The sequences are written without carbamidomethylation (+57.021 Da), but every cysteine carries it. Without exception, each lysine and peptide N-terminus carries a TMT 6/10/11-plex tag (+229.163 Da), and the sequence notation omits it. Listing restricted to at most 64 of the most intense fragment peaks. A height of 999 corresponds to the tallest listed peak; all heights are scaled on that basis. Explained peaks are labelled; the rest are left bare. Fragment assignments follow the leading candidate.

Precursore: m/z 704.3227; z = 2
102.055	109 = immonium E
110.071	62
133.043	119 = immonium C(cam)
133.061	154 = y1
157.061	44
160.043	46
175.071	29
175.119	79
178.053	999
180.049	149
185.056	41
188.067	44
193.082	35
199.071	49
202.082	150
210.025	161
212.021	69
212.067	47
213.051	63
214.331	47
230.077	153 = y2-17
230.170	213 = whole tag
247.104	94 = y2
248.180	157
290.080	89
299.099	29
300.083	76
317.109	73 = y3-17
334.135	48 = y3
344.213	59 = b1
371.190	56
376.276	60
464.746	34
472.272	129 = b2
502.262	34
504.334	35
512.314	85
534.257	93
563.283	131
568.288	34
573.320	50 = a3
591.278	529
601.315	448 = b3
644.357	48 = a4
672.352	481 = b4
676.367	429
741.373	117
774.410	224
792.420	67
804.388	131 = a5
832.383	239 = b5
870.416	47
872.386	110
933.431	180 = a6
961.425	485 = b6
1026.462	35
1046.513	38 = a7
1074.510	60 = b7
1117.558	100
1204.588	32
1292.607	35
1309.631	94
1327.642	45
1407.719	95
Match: NQEACELSNN
Conf.: 0.99
Close rivals: none close
Chemical formula: C52[13C]4H91N16[15N]O23S | Mass error: +0.7 ppm | Bonds covered: 9 of 9 | From protein: Apolipoprotein M (APOM, O95445) | Species: Homo sapiens | Order not shown by the fragments: none

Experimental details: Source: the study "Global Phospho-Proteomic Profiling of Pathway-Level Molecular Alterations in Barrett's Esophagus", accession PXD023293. The material is from Homo sapiens. Sample conditions: material: esophageal biopsy; multiplexed: Barrett's esophagus, paired adjacent normal and non-Barrett's control biopsies. Protein digestion was performed with trypsin. Mass spectrometer used: Q Exactive HF-X. Charge deconvolution was applied to those fragments whose charge was readable.